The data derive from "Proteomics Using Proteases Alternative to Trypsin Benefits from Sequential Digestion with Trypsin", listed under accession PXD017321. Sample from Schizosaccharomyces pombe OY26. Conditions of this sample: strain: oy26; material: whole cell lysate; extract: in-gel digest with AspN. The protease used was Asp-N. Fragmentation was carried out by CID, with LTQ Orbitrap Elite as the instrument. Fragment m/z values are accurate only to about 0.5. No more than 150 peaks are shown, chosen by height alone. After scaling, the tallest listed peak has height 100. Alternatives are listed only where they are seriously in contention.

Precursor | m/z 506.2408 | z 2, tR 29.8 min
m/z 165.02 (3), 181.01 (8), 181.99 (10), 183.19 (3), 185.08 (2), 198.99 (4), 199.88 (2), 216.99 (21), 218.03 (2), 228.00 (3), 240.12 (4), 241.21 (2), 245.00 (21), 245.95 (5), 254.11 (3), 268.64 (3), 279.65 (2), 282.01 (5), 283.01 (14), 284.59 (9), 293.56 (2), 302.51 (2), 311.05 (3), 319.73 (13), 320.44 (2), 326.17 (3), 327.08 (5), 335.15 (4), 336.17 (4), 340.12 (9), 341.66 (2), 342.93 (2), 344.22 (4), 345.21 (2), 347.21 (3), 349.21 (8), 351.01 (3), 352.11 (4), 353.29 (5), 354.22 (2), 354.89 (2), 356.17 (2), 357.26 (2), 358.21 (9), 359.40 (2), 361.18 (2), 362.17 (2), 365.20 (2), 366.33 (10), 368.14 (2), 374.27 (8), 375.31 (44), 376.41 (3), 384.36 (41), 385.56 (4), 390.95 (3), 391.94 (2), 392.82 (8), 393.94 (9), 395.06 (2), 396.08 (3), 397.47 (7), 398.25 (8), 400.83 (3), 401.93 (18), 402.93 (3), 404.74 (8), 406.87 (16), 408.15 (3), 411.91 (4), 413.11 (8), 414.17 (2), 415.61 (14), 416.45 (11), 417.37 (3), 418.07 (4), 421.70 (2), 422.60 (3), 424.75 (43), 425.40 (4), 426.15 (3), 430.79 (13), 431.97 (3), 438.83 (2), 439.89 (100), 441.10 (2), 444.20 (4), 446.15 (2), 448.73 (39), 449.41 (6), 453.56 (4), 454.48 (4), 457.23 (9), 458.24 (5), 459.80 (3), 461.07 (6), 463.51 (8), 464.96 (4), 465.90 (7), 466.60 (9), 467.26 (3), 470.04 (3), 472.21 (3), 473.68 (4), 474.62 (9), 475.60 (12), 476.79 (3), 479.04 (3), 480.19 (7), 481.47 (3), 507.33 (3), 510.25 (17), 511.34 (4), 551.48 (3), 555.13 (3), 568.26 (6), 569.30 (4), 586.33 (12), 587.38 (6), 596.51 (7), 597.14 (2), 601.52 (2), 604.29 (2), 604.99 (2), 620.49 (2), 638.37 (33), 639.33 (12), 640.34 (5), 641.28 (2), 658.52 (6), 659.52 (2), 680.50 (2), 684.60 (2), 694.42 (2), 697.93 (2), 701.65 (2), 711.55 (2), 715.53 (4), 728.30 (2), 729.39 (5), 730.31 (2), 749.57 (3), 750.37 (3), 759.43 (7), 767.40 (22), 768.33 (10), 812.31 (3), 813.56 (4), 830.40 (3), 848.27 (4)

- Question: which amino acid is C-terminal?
  Tyrosine (Y)

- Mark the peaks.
  439.89 y7-H2O²⁺; 375.31 y6-H2O²⁺; 384.36 y6²⁺; 448.73 y7²⁺; 638.37 y5; 767.40 y6; 216.99 a2; 245.00 b2; 510.25 y4; 283.01 y2; 319.73 y5²⁺; 639.33 y5 M+1; 768.33 y6 M+1; 181.99 y1; 729.39 b6; 511.34 y4 M+1; 830.40 b7; 812.31 b7-H2O; 730.31 b6 M+1

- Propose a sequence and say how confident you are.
  DEEKRATY (99%)